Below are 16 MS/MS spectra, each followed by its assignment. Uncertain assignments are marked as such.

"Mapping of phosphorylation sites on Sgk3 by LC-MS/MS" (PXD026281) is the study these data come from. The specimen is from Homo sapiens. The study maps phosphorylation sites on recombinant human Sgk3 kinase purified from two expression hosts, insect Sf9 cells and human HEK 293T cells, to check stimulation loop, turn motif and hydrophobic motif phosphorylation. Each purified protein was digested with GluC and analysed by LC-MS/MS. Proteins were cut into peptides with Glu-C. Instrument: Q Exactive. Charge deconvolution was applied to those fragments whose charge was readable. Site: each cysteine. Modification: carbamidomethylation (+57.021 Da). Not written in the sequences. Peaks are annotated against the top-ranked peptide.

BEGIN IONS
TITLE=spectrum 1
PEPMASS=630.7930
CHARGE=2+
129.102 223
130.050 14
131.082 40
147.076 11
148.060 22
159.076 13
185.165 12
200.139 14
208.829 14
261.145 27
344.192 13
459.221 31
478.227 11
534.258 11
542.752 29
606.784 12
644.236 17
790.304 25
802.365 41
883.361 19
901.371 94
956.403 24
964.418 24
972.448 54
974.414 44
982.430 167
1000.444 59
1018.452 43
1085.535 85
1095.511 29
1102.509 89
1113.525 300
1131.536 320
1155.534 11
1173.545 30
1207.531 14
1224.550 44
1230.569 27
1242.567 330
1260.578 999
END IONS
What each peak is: 1260.578: p+ | 1113.525: b(10)+ | 982.430: b(9)-H2O+ | 901.371: b(8)+ | 1102.509: y(9)+ | 1085.535: a(10)+ | 1000.444: b(9)+ | 972.448: a(9)+ | 974.414: y(8)+ | 802.365: y(6)+ | 131.082: a(2)+ | 459.221: b(5)+ | 1173.545: y(10)+ | 542.752: y(9)-H2O++ | 1095.511: b(10)-H2O+ | 261.145: y(2)+ | 956.403: y(8)-H2O+ | 148.060: y(1)+ | 883.361: b(8)-H2O+ | 130.050: y(1)-H2O+ | 344.192: b(4)+ | 159.076: b(2)+ | 1155.534: y(10)-H2O+
Possible sequences:
* SAKGDFEKVLE plus a calcium ion in place of two protons (+37.947 Da), site not determined: high

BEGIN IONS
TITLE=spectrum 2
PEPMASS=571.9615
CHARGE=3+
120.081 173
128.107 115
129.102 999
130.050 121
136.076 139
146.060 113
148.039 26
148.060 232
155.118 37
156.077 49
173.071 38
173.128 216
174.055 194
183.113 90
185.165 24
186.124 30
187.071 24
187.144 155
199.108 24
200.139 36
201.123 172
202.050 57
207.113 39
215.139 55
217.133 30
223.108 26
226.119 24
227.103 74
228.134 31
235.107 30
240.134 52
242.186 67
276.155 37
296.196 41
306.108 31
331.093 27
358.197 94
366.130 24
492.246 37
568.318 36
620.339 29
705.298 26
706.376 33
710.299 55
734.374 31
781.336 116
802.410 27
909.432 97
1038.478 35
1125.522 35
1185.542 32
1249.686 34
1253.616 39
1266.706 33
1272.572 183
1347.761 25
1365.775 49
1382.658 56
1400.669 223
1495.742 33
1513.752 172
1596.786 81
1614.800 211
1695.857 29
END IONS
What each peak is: 148.060: y(1)+ | 1400.669: y(11)+ | 173.128: a(2)+ | 1614.800: y(13)+ | 1272.572: y(10)+ | 120.081: F immonium | 201.123: b(2)+ | 1513.752: y(12)+ | 187.144: int. TL-CO | 130.050: y(1)-H2O+ | 781.336: y(6)+ | 909.432: y(7)+ | 183.113: b(2)-H2O+ | 1596.786: y(13)-H2O+ | 242.186: int. LK | 1382.658: y(11)-H2O+ | 215.139: int. TL | 710.299: y(5)+ | 296.196: b(3)-H2O+ | 207.113: int. SF-CO | 492.246: int. KSFE | 200.139: int. KA | 1038.478: y(8)+ | 1495.742: y(12)-H2O+ | 1185.542: y(9)+ | 306.108: int. SW[+31.9898] | 235.107: int. SF | 366.130: y(2)+
Possible sequences:
* VTLKSFEKAKESW[+31.9898]E: high

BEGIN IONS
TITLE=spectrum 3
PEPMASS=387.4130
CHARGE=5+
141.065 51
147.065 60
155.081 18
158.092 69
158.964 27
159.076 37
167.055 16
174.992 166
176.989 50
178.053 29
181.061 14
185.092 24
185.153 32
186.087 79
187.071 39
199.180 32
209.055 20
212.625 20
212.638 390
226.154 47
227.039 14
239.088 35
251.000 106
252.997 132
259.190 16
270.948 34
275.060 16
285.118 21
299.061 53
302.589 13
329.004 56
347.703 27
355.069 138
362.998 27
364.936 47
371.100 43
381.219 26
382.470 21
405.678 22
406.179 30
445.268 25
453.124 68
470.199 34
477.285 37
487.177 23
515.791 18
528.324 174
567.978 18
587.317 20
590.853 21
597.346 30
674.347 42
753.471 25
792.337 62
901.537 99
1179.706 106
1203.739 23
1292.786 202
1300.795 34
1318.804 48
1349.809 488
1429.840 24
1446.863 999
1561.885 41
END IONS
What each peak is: 1446.863: y(13)+ | 1349.809: y(12)+ | 1292.786: y(11)+ | 528.324: y(4)+ | 1179.706: y(10)+ | 186.087: b(2)+ | 158.092: a(2)+ | 226.154: int. PK | 1561.885: y(14)+ | 187.071: int. GE | 159.076: int. GE-CO | 753.471: y(6)+ | 1429.840: y(13)-NH3+ | 487.177: b(5)+ | 155.081: int. PG
Possible sequences:
* NAGEDPGLARQAPKPRKQ: high

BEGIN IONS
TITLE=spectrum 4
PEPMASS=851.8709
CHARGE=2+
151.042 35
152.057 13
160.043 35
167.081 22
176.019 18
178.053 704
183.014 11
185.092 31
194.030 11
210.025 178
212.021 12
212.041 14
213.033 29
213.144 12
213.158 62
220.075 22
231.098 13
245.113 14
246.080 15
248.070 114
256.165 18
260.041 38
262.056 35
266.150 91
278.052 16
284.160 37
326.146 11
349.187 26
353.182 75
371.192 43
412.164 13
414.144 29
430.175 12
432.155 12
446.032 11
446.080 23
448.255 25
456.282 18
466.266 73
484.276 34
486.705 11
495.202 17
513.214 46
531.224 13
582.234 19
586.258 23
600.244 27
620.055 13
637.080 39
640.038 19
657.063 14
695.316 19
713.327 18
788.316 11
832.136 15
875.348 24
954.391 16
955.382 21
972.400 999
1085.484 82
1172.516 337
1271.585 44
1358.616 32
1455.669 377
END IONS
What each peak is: 972.400: y(8)+ | 1455.669: y(13)+ | 1172.516: y(10)+ | 248.070: b(2)+ | 266.150: int. PSV-H2O | 1085.484: y(9)+ | 513.214: b(5)-H2O+ | 1271.585: y(11)+ | 371.192: int. PSVS | 284.160: int. PSV | 484.276: int. PSVSI | 1358.616: y(12)+ | 185.092: int. PS | 414.144: b(4)-H2O+ | 600.244: b(6)-H2O+ | 875.348: y(7)+ | 586.258: y(4)+ | 220.075: a(2)+ | 167.081: int. PS-H2O | 955.382: y(8)-NH3+ | 713.327: b(7)-H2O+ | 954.391: y(8)-H2O+ | 531.224: b(5)+ | 432.155: b(4)+ | 788.316: y(6)+ | 486.705: y(8)++
Possible sequences:
* SCPSVSIPSSDEH[+15.9949]RE: moderate

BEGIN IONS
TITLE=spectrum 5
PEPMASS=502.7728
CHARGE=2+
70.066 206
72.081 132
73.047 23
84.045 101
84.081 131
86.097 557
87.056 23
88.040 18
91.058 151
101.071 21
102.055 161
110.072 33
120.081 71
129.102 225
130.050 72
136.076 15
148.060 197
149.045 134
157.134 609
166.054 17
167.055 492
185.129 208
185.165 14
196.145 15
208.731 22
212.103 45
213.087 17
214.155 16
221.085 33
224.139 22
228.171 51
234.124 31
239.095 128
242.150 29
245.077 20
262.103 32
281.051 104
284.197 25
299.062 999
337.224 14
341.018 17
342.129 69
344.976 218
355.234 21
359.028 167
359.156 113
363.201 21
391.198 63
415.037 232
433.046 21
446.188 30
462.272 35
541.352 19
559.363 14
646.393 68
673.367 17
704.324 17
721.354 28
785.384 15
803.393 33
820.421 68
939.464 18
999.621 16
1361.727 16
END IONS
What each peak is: 157.134: a(2)+ | 86.097: L/I immonium | 185.129: b(2)+ | 70.066: P immonium | 148.060: y(1)+ | 102.055: E immonium | 72.081: V immonium | 84.081: K-NH3 immonium | 359.156: y(3)+ | 84.045: E-H2O immonium | 130.050: y(1)-H2O+ | 120.081: F immonium | 342.129: y(3)-NH3+ | 820.421: y(7)+ | 646.393: b(6)+ | 462.272: int. VKFS | 803.393: y(7)-NH3+ | 262.103: y(2)+ | 446.188: y(4)+ | 721.354: y(6)+ | 284.197: b(3)+ | 87.056: N immonium | 363.201: int. KFS | 245.077: y(2)-NH3+ | 541.352: b(5)-H2O+ | 704.324: y(6)-NH3+ | 559.363: b(5)+
Possible sequences:
* AIVKFSPNE: very high

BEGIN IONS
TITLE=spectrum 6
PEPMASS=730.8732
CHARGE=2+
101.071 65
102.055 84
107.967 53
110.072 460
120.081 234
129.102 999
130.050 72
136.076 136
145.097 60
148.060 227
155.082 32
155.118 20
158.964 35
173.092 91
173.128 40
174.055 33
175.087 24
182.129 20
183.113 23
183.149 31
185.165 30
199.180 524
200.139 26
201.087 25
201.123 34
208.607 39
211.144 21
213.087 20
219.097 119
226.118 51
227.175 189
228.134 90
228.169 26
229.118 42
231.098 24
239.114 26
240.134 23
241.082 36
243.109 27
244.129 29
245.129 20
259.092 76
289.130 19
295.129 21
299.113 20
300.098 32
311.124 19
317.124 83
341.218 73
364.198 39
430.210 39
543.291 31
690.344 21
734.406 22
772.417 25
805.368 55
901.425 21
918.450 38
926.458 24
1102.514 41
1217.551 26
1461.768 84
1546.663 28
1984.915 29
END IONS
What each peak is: 199.180: a(2)+ | 148.060: y(1)+ | 227.175: b(2)+ | 219.097: y(2)+ | 102.055: E immonium | 341.218: b(3)+ | 130.050: y(1)-H2O+ | 101.071: Q immonium | 805.368: y(7)+ | 1102.514: y(9)-H2O+ | 430.210: int. INW[+15.9949] | 918.450: y(8)+ | 543.291: b(4)+ | 1217.551: y(10)-NH3+ | 201.087: y(2)-H2O+ | 690.344: y(6)+ | 901.425: y(8)-NH3+
Possible sequences:
* IINW[+15.9949]LDKNQTAE: high

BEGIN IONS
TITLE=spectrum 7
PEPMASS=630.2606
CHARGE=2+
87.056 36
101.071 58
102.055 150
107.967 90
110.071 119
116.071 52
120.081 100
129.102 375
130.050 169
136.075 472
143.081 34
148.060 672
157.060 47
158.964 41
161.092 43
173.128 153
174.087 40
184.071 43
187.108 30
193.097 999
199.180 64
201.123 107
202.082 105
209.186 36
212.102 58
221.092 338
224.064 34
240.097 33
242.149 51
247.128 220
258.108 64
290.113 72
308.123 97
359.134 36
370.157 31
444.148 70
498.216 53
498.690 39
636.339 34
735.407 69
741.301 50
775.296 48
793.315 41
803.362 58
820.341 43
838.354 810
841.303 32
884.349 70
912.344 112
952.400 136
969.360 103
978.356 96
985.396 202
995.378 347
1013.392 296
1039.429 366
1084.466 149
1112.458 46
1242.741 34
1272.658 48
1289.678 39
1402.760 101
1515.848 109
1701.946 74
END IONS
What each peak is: 193.097: a(2)+ | 838.354: y(8)+ | 148.060: y(1)+ | 136.075: Y immonium | 1039.429: y(10)+ | 995.378: b(10)-H2O+ | 221.092: b(2)+ | 1013.392: b(10)+ | 247.128: y(2)+ | 985.396: a(10)+ | 130.050: y(1)-H2O+ | 173.128: int. TV-CO | 102.055: E immonium | 1084.466: a(11)+ | 952.400: y(9)+ | 912.344: b(9)+ | 201.123: int. TV | 202.082: int. SN | 308.123: b(3)+ | 290.113: b(3)-H2O+ | 884.349: a(9)+ | 212.102: int. NP | 741.301: y(7)+ | 1112.458: b(11)+ | 820.341: y(8)-H2O+ | 184.071: int. SN-H2O | 174.087: int. SN-CO | 87.056: N immonium | 841.303: b(8)+
Possible sequences:
* GYSNPNEGATVE with a sodium ion in place of a proton (+21.982 Da); the site is not settled: high

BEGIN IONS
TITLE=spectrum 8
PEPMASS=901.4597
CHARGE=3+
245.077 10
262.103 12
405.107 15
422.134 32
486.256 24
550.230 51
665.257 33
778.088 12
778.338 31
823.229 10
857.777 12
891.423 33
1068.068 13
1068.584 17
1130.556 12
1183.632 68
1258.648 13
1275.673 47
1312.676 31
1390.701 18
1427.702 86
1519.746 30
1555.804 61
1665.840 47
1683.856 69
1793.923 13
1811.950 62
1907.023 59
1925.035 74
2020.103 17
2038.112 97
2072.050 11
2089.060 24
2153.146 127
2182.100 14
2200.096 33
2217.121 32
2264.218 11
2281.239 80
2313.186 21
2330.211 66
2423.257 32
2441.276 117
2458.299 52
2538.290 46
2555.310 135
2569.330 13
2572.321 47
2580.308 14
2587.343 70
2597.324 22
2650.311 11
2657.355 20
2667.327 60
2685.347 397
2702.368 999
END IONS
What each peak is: 2702.368: p+ | 2555.310: b(21)+ | 2153.146: b(18)+ | 2441.276: b(20)+ | 2038.112: b(17)+ | 1427.702: b(12)+ | 2281.239: b(19)+ | 1925.035: b(16)+ | 2587.343: y(21)+ | 1683.856: b(14)+ | 1183.632: b(10)+ | 2330.211: y(19)+ | 1811.950: b(15)+ | 1555.804: b(13)+ | 1907.023: b(16)-H2O+ | 2458.299: y(20)+ | 550.230: y(4)+ | 1665.840: b(14)-H2O+ | 1275.673: y(10)+ | 2538.290: b(21)-NH3+ | 891.423: y(7)+ | 2200.096: y(18)-NH3+ | 665.257: y(5)+ | 2217.121: y(18)+ | 2423.257: b(20)-H2O+ | 422.134: y(3)+ | 778.338: y(6)+ | 1312.676: b(11)+ | 1519.746: y(12)+ | 2089.060: y(17)+ | 486.256: b(4)+ | 2313.186: y(19)-NH3+ | 1390.701: y(11)+ | 2020.103: b(17)-H2O+ | 405.107: y(3)-NH3+ | 2569.330: y(21)-H2O+ | 1258.648: y(10)-NH3+ | 1068.068: b(18)-H2O++ | 262.103: y(2)+ | 1130.556: y(9)-NH3+ | 2072.050: y(17)-NH3+ | 2264.218: b(19)-NH3+ | 245.077: b(2)+
Possible sequences:
* DEKLQGK[+42.0470]INDEDKQKILDKCNE: moderate

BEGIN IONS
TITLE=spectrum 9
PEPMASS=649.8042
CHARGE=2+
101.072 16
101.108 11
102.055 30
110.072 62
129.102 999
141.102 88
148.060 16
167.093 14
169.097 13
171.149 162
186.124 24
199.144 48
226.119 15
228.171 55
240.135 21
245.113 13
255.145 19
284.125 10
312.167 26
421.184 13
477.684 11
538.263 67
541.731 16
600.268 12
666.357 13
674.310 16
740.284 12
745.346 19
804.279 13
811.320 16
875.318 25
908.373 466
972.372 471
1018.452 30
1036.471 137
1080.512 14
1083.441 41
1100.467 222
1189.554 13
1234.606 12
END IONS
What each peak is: none made
Possible sequences: no confident match

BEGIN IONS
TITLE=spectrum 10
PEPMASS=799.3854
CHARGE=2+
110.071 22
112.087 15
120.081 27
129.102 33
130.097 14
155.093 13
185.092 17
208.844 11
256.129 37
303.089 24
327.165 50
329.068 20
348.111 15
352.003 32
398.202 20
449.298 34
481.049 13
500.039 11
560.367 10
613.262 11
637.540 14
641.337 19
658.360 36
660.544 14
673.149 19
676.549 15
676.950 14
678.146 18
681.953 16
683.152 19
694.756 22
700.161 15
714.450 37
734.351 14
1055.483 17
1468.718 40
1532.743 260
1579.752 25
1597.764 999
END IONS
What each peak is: 1597.764: p+ | 327.165: b(4)+ | 256.129: b(3)+ | 658.360: y(5)+ | 398.202: b(5)+ | 641.337: y(5)-NH3+ | 1055.483: y(11)-NH3+ | 185.092: b(2)+ | 112.087: R-NH3 immonium | 734.351: y(16)-NH3++
Possible sequences:
* [+42.0106]-AAAAAQGGGGGEPRRTE: low

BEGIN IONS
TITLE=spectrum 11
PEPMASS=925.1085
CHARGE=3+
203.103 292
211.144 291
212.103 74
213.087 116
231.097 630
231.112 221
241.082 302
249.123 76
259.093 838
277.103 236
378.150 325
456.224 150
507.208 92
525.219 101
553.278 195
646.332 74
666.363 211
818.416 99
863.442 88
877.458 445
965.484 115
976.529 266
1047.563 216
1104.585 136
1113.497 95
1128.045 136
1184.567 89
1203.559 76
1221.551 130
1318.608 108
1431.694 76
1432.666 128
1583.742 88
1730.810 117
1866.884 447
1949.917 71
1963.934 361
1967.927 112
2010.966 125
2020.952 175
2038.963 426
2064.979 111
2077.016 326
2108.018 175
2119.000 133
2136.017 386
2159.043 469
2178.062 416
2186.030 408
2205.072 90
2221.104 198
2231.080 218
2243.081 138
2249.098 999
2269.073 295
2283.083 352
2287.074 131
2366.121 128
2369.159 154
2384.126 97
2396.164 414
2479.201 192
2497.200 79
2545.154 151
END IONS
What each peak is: 2249.098: b(21)+ | 259.093: y(2)-H2O+ | 231.097: int. TE | 877.458: b(8)+ | 2178.062: b(20)+ | 2396.164: b(22)+ | 2077.016: b(19)+ | 378.150: y(3)+ | 203.103: int. TE-CO | 211.144: b(2)+ | 976.529: b(9)+ | 277.103: y(2)+ | 231.112: int. FT-H2O | 2231.080: b(21)-H2O+ | 1047.563: b(10)+ | 666.363: b(6)+ | 2221.104: a(21)+ | 553.278: int. PPPFN | 2479.201: b(23)-H2O+ | 2545.154: y(23)-H2O+ | 456.224: int. PPFN | 1104.585: b(11)+ | 213.087: int. PD | 525.219: y(4)+ | 507.208: y(4)-H2O+ | 2497.200: b(23)+ | 1431.694: b(14)+ | 249.123: int. FT | 212.103: int. NP
Possible sequences:
* IPPPFNPNVAGPDDIRNFDTAFTEE: very high

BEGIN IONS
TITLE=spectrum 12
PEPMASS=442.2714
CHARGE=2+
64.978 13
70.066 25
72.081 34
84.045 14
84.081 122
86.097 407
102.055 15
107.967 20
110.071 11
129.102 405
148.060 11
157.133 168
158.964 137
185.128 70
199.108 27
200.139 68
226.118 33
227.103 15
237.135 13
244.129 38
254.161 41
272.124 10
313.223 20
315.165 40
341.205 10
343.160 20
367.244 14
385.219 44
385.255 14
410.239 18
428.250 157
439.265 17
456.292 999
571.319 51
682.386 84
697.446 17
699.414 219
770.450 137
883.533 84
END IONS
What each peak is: 456.292: y(4)+ | 86.097: L/I immonium | 699.414: y(6)+ | 157.133: a(2)+ | 428.250: b(4)+ | 770.450: y(7)+ | 84.081: K-NH3 immonium | 682.386: y(6)-NH3+ | 883.533: p+ | 185.128: b(2)+ | 200.139: int. AK | 571.319: y(5)+ | 254.161: int. PR | 315.165: int. AKD | 244.129: int. KD | 70.066: P immonium | 313.223: b(3)+ | 410.239: b(4)-H2O+ | 439.265: y(4)-NH3+ | 367.244: int. PRI | 341.205: b(6)++
Possible sequences:
* LAKDPRIA: very high

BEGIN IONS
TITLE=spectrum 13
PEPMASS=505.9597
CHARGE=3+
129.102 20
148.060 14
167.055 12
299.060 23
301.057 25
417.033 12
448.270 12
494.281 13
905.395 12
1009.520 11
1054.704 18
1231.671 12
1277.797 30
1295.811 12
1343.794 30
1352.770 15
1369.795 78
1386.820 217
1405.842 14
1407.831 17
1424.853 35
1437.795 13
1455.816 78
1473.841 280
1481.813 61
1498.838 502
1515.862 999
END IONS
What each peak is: 1515.862: p+ | 148.060: y(1)+ | 1231.671: y(10)+
Possible sequences:
* KRAVRRLRTACE: low

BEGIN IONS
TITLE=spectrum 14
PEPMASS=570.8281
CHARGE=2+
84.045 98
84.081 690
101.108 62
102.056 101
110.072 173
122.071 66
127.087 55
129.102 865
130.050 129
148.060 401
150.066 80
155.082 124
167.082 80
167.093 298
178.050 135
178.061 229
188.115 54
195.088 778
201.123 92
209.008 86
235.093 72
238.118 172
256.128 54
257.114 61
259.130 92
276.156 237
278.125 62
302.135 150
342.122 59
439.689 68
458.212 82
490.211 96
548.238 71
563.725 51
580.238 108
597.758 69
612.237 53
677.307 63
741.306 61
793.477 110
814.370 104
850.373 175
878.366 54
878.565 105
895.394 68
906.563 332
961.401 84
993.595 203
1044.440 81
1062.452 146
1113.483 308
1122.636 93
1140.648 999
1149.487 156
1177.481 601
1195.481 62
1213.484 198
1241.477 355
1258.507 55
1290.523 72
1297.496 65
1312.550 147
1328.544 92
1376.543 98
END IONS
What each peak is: 1140.648: p+ | 84.081: K-NH3 immonium | 148.060: y(1)+ | 906.563: b(7)+ | 993.595: b(8)+ | 110.072: H immonium | 130.050: y(1)-H2O+ | 793.477: b(6)+ | 878.565: a(7)+ | 102.056: E immonium | 84.045: E-H2O immonium | 235.093: y(2)+ | 101.108: K immonium
Possible sequences:
* RKHKKDISE: very low

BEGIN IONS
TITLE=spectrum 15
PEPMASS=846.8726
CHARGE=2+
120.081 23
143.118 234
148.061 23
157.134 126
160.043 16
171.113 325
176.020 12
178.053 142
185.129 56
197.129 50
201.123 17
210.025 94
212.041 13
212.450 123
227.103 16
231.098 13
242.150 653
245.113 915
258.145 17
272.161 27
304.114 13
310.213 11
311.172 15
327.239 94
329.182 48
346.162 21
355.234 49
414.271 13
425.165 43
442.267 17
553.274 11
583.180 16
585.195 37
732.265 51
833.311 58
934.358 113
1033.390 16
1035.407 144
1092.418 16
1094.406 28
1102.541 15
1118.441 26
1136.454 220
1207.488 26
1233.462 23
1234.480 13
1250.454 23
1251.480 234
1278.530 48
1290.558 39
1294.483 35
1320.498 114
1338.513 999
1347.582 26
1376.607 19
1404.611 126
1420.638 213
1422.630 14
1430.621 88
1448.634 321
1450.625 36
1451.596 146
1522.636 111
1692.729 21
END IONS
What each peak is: none made
Possible sequences: not identified

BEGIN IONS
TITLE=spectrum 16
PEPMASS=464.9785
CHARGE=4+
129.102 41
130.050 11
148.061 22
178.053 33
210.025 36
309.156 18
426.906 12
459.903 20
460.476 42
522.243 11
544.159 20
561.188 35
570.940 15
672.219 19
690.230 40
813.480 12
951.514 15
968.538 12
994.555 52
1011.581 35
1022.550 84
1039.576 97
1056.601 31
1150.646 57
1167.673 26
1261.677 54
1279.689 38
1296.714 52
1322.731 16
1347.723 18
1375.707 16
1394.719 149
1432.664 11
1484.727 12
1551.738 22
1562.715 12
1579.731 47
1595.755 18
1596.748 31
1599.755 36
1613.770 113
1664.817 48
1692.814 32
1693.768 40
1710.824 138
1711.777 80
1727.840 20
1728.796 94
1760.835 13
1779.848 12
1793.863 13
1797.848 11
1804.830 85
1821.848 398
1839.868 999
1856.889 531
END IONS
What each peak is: 1856.889: p+ | 1613.770: y(13)+ | 1039.576: b(9)+ | 1728.796: y(14)+ | 1022.550: b(9)-NH3+ | 1711.777: y(14)-NH3+ | 1150.646: b(10)-NH3+ | 1296.714: b(11)+ | 1579.731: b(13)-NH3+ | 460.476: p-H2O++++ | 690.230: y(5)+ | 1279.689: b(11)-NH3+ | 561.188: y(4)+ | 1011.581: a(9)+ | 1692.814: b(14)-NH3+ | 1596.748: b(13)+ | 1167.673: b(10)+ | 148.061: y(1)+ | 672.219: y(5)-H2O+ | 1595.755: y(13)-H2O+ | 951.514: b(8)-NH3+ | 968.538: b(8)+ | 1432.664: b(12)-NH3+ | 130.050: y(1)-H2O+
Possible sequences:
* KDRQNRLGAKEDFLE with a calcium ion in place of two protons (+37.947 Da) (unlocalised): high